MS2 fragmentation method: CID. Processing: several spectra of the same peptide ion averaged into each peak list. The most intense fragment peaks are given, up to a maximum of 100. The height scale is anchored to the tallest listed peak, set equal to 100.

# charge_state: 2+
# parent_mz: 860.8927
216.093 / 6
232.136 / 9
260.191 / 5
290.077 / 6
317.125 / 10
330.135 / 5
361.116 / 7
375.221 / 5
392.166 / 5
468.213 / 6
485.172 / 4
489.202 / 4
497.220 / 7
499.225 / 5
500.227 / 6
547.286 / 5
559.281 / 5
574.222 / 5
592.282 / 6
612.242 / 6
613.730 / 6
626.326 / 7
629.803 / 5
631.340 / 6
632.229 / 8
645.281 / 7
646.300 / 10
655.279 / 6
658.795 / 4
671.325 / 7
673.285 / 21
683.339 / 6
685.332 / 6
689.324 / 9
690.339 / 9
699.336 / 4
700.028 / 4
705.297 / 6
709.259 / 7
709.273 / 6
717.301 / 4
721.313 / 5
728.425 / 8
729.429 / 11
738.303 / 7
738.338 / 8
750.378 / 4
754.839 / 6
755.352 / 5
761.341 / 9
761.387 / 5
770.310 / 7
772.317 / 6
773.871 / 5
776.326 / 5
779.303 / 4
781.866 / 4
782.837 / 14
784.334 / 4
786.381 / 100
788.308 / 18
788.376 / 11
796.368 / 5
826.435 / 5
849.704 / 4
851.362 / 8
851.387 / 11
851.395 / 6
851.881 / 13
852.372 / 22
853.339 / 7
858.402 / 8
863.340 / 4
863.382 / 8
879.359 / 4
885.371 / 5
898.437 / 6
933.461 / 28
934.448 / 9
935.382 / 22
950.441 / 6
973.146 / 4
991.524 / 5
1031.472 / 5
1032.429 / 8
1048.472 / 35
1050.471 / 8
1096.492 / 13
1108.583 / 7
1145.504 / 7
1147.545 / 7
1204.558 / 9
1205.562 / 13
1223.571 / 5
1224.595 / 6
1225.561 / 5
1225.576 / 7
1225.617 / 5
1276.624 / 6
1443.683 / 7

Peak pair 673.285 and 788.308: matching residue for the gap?
Observed difference: 115.023. Matching residue: aspartate (D). Residue mass: 115.027.

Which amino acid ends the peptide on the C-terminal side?
Arginine [R].

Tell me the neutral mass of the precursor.
Evaluating 2 × (m/z − 1.00728) gives 1719.771 Da.

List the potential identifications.
#1 GVC(cam)EAGVDFPPSLC(cam)GR, 99%

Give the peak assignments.
y2 = 232.136, y3 = 392.166, y5 = 592.282, y6 = 689.324, y7 = 786.381, y8 = 933.461, y9 = 1048.472, y10 = 1147.545, y11 = 1204.558, y14++ = 782.837, b3 = 317.125, b6 = 574.222, b7 = 673.285, b8 = 788.308, b9 = 935.382, b10 = 1032.429, y6-H2O = 671.325, y9-NH3 = 1031.472, y12-NH3++ = 629.803, b7-H2O = 655.279, b8-H2O = 770.310, p-H2O++ = 851.881, p-NH3++ = 852.372, int C(cam)E = 290.077, int C(cam)EA = 361.116, y8 M+1 = 934.448, y11 M+1 = 1205.562

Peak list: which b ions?
b3, b6, b7, b8, b9 and b10.